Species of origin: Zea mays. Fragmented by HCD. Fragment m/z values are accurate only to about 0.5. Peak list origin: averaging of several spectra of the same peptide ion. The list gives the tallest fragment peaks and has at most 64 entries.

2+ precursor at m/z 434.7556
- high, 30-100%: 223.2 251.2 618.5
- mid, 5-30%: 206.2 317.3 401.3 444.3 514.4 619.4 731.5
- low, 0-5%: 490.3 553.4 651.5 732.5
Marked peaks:
m/z 317.3: y3 +VAK
m/z 618.5: y6 +PGF
m/z 731.5: y7 +L
m/z 251.2: b2 +HL
m/z 651.5: b6
m/z 223.2: a2
m/z 619.4: y6 M+1
m/z 732.5: y7 M+1
Shortlist:
  HLPGFVAK, high, 99%
Modifications: none
Order not shown by the fragments: P3-F5, A7-K8